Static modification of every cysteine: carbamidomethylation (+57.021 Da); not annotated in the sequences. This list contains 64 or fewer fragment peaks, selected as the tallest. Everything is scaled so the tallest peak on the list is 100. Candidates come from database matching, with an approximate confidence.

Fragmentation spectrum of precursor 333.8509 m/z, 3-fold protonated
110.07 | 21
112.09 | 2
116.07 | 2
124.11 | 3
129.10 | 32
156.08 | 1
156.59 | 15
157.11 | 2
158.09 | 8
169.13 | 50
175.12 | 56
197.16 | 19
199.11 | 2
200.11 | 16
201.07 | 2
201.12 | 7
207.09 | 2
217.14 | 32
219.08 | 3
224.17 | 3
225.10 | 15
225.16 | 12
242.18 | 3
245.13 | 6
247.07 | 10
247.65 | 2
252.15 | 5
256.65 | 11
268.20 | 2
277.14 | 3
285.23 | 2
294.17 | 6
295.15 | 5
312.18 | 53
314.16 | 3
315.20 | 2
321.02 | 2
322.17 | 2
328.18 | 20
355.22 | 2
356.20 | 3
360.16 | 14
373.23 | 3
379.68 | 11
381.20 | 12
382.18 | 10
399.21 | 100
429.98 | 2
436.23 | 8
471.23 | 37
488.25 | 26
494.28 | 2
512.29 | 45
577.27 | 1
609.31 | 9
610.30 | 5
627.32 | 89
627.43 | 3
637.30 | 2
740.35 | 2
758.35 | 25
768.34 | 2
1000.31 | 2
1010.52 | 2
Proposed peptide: KLMDLSHR
Reliability: firm
Calculated monoisotopic mass: 998.5331 Da | Explained intensity: 83% | Bonds covered: 7 of 7 | Protein: Nucleoporin p54 (NUP54, Q7Z3B4) | Protein positions: 378-385 | Taxon: Homo sapiens
Peak assignments: 110.07 imm(H) | 112.09 imm(R-NH3) | 156.59 y2++ | 157.11 y1-H2O | 158.09 y1-NH3 | 175.12 y1 | 200.11 y3++ | 201.12 int LS | 207.09 int SH-H2O | 217.14 int LM-CO | 219.08 int MD-CO | 224.17 b2-H2O | 225.10 int SH | 225.16 b2-NH3 | 242.18 b2 | 245.13 int LM | 247.07 int MD | 247.65 y4-H2O++ | 256.65 y4++ | 294.17 y2-H2O | 295.15 y2-NH3 | 312.18 y2 | 314.16 y5++ | 328.18 p-NH3+++ | 355.22 b3-H2O | 356.20 b3-NH3 | 360.16 int LMD | 373.23 b3 | 379.68 y6++ | 381.20 y3-H2O | 382.18 y3-NH3 | 399.21 y3 | 436.23 y7++ | 471.23 b4-NH3 | 488.25 b4 | 494.28 y4-H2O | 512.29 y4 | 609.31 y5-H2O | 627.32 y5 | 740.35 y6-H2O | 758.35 y6

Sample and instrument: Sample from Homo sapiens. Digestion of the proteins employed trypsin. Ions fragmented via HCD.